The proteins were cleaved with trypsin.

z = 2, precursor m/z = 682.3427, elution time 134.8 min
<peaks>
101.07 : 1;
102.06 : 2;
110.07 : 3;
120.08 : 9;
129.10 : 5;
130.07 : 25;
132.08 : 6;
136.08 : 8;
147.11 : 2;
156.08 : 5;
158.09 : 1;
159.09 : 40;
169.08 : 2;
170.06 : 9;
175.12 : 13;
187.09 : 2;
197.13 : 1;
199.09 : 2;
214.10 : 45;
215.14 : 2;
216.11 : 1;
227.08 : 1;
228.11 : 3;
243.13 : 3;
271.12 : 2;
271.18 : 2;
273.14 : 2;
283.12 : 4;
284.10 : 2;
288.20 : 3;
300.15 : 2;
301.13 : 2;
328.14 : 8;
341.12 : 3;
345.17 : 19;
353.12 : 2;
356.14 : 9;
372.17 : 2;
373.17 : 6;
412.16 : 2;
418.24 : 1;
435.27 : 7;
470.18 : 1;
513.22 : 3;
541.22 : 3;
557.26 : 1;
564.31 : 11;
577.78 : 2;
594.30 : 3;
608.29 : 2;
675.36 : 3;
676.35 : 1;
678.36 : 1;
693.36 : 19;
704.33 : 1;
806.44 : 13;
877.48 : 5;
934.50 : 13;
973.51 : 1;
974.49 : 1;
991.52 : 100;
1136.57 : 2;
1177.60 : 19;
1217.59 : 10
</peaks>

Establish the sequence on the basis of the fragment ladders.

The precursor at m/z 682.3427 with charge 2+ has a neutral mass of 1362.671 Da.

The y-ion series, read from the C-terminus, with a start of 19.018 (water plus a proton):
y1 175.12: +156.10 = R
y2 288.20: +113.08 = L/I
y3 435.27: +147.07 = F
y4 564.31: +129.04 = E
y5 693.36: +129.05 = E
y6 806.44: +113.08 = L/I
y7 877.48: +71.04 = A
y8 934.50: +57.02 = G
y9 991.52: +57.02 = G
y10 1177.60: +186.08 = W
Mass difference, last y ion to MH+: 186.08 = W

The peptide assignment is WWGGAIEEFIR, for which the calculated mass is 1362.672 Da. Telling L from I takes more than these masses.

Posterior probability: 99%
Matched peaks:
102.06	imm(E)
120.08	imm(F)
158.09	y1-NH3
159.09	imm(W)
175.12	y1
215.14	int(IE-CO)
243.13	int(IE)
271.18	y2-NH3
288.20	y2
345.17	a2
372.17	int(WGGA)
373.17	b2
418.24	y3-NH3
435.27	y3
564.31	y4
693.36	y5
806.44	y6
877.48	y7
934.50	y8
973.51	y9-H2O
974.49	y9-NH3
991.52	y9
1177.60	y10